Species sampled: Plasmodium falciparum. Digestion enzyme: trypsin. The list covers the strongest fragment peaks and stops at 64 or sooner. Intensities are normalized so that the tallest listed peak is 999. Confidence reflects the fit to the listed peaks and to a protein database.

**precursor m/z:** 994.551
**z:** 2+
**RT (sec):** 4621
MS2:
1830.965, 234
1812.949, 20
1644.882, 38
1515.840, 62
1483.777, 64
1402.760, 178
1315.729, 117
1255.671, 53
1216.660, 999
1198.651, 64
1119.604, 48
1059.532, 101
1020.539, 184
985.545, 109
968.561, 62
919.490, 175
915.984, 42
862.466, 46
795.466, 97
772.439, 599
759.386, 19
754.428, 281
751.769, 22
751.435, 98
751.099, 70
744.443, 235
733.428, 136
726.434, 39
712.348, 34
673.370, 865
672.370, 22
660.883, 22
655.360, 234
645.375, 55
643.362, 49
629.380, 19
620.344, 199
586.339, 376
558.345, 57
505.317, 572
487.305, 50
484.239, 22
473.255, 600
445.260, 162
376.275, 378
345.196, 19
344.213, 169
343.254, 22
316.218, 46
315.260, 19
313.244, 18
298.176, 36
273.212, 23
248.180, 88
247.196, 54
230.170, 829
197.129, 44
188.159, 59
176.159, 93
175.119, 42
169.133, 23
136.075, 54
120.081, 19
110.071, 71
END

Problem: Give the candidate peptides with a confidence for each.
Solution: [+229.1629]-NEISVPVTGEIDEK[+229.1629] (confident, 99%)

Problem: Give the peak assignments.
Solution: 376.28 (y_1) | 505.32 (y_2) | 620.34 (y_3) | 733.43 (y_4) | 862.47 (y_5) | 919.49 (y_6) | 1020.54 (y_7) | 1119.60 (y_8) | 1216.66 (y_9) | 1315.73 (y_10) | 1402.76 (y_11) | 1515.84 (y_12) | 1644.88 (y_13) | 344.21 (b_1) | 473.26 (b_2) | 586.34 (b_3) | 673.37 (b_4) | 772.44 (b_5) | 968.56 (b_7) | 1255.67 (b_10) | 1483.78 (b_12) | 487.31 (y_2-H2O) | 1198.65 (y_9-H2O) | 655.36 (b_4-H2O) | 754.43 (b_5-H2O) | 316.22 (a_1) | 445.26 (a_2) | 558.35 (a_3) | 645.38 (a_4) | 744.44 (a_5) | 985.55 (precursor-H2O(2+)) | 169.13 (int. VP-CO) | 197.13 (int. VP) | 298.18 (int. PVT) | 484.24 (int. PVTGE) | 230.17 (tag ion)